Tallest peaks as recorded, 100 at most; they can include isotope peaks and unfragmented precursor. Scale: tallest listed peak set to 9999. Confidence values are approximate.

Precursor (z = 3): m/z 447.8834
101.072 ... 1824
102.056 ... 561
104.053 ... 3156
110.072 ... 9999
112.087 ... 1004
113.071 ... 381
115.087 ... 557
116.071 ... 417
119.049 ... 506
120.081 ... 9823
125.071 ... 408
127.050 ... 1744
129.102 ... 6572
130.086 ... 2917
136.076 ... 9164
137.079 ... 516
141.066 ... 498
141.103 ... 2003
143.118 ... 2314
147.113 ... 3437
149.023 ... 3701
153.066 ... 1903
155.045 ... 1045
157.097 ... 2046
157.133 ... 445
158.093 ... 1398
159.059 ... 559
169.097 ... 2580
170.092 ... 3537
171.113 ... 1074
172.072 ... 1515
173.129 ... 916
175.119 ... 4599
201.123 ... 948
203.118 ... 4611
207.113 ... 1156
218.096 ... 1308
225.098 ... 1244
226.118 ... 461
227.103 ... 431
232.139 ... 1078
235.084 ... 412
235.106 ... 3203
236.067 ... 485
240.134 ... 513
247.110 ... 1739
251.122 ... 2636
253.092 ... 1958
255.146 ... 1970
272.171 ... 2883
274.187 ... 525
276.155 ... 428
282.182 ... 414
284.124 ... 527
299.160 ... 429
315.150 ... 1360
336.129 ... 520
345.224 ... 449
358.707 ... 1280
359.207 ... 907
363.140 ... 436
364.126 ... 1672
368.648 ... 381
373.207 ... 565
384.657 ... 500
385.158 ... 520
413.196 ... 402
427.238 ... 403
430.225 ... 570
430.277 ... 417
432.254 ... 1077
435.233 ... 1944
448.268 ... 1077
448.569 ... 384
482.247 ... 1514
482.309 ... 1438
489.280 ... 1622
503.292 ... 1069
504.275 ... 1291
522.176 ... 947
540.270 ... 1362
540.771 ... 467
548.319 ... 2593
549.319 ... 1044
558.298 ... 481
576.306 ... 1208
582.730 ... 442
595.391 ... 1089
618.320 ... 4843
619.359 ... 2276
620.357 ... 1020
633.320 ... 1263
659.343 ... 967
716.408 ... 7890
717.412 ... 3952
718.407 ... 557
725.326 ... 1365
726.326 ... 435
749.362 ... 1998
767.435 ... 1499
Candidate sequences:
- NMQDHPAIYPR | 99%
Modified residues: none
Calculated monoisotopic mass: 1340.6296 Da
Mass error: -0.9 ppm
Matched intensity: 37%
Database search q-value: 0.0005
Measured neutral mass: 1340.628 Da
Labelled peaks:
- Imm-Q, 101.072
- Imm-M, 104.053
- Imm-H, 110.072
- Imm-R-NH3, 112.087
- Imm-Y, 136.076
- Imm-Y M+1, 137.079
- y1-NH3, 158.093
- y1, 175.119
- a2, 218.096
- y2-NH3, 255.146
- y2, 272.171
- internal PAI, 282.182
- y6^2, 358.707
- y6^2 M+1, 359.207
- y7^2, 427.238
- y3, 435.233
- y9-NH3^2, 540.270
- y9-NH3^2 M+1, 540.771
- y4, 548.319
- y4 M+1, 549.319
- y5, 619.359
- y5 M+1, 620.357
- y6, 716.408
- y6 M+1, 717.412

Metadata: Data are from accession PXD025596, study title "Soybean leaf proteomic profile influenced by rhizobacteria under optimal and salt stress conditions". Species sampled: Glycine max. Recorded for this sample: material: leaf; setting: growth chamber, vermiculite; time: 28 days after planting. The peptides result from digestion with trypsin. The instrument in this experiment was Q Exactive HF.